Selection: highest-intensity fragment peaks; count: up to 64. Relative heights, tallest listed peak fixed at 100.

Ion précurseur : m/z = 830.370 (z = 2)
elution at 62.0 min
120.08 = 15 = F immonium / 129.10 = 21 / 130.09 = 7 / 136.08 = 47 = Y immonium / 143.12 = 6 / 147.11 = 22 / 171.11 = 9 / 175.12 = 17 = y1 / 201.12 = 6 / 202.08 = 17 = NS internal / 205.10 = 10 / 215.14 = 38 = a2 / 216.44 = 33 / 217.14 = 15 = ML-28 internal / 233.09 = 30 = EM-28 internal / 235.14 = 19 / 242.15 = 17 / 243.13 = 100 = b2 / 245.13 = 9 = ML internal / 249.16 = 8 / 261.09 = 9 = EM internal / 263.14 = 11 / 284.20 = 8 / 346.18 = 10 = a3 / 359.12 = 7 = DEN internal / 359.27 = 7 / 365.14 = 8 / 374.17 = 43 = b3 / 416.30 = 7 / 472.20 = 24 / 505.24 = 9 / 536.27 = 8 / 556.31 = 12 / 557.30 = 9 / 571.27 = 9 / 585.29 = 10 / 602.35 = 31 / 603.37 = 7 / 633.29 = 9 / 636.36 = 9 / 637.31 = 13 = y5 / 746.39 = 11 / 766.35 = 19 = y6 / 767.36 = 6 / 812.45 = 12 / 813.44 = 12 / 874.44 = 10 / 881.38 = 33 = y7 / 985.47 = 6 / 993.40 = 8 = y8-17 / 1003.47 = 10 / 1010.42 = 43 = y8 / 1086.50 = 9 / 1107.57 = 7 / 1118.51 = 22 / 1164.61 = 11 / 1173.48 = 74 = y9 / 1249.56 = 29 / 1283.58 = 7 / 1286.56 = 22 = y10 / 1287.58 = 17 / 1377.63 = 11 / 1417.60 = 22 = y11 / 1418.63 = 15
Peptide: IEMLYEDENFNSR (prob. 0.99)
Mods: none
Calculated monoisotopic mass: 1658.7246 Da

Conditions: Enzymatic digestion was performed using trypsin. How were the spectra acquired? On Q Exactive HF-X, using HCD.